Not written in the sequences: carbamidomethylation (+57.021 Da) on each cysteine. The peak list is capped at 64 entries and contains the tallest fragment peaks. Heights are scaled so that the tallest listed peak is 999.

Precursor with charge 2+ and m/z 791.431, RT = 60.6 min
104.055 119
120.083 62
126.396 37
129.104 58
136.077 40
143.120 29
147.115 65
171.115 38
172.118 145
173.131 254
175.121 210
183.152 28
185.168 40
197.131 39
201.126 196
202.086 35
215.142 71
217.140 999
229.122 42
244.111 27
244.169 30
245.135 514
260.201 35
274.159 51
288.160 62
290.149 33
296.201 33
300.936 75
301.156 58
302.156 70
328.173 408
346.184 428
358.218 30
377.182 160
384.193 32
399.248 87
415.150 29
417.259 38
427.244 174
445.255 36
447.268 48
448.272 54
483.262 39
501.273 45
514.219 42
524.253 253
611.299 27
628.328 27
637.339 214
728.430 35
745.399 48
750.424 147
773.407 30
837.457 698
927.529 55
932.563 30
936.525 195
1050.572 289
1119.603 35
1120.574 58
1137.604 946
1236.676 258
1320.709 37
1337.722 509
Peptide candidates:
1. MITVSNVSLLFSDR (prob. 0.99)
Modifications: none
Calculated monoisotopic mass: 1580.8232 Da
Bonds covered: 12 of 13
Neutral mass: 1580.847 Da
Peak assignments: 104.055 (immonium M); 120.083 (immonium F); 173.131 (int TV-CO); 175.121 (y1); 197.131 (int IT-H2O); 201.126 (int TV); 202.086 (int SN); 215.142 (int IT); 217.140 (a2); 245.135 (b2); 288.160 (int TVS); 290.149 (y2); 301.156 (int VSN); 328.173 (b3-H2O); 346.184 (b3); 377.182 (y3); 417.259 (a4); 427.244 (b4-H2O); 445.255 (b4); 524.253 (y4); 637.339 (y5); 745.399 (b7); 750.424 (y6); 837.457 (y7); 936.525 (y8); 1050.572 (y9); 1119.603 (y10-H2O); 1120.574 (y10-NH3); 1137.604 (y10); 1236.676 (y11); 1337.722 (y12)

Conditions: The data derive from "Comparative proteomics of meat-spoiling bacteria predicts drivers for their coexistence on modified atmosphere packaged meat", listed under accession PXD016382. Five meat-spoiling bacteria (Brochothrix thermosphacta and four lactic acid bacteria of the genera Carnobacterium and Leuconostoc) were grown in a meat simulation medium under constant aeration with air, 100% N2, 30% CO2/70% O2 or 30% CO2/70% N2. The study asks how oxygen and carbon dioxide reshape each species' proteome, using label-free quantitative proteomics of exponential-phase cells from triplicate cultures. Experimental condition: material: bacterial cells; medium: meat simulation medium; time: exponential growth phase. enzyme=trypsin. MS/MS on Q Exactive HF-X, fragmentation by HCD.